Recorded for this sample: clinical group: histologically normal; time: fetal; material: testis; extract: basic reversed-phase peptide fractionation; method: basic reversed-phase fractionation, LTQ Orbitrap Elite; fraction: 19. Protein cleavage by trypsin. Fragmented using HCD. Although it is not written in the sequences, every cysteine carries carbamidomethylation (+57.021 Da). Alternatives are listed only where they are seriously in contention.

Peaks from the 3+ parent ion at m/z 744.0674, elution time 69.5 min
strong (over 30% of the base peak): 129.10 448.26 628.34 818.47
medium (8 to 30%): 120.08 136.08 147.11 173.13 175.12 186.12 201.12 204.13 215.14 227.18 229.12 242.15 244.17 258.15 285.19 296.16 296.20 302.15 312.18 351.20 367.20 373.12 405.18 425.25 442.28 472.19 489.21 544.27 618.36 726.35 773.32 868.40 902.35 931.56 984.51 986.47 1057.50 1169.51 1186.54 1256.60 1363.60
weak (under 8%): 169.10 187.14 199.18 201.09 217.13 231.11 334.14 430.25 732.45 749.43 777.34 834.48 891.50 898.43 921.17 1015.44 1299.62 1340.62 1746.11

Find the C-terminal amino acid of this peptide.
K (lysine).

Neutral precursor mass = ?
From (m/z − 1.00728) × 3 we get 2229.180 Da.

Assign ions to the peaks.
120.08 imm. F, 129.10 y1-18, 147.11 y1, 186.12 y2-18, 204.13 y2, 258.15 int. SLG, 285.19 b2, 302.15 int. PFG, 351.20 y3, 373.12 int. PCD, 430.25 y4-18, 448.26 y4, 472.19 int. PCDV, 618.36 y6, 818.47 y8, 931.56 y9, 1057.50 b9, 1169.51 b10-17, 1186.54 b10, 1299.62 b11

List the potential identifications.
(+43.01)-KIPCDVTEAEIISLGLPFGK
Match probability: 0.98

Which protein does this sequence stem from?
Polypyrimidine tract-binding protein 3 (PTBP3, O95758), residues 65 to 84.

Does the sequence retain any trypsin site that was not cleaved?
Yes, 1; the enzyme did not cut after K1.

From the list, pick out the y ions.
y1, y2, y3, y4, y6, y8 and y9.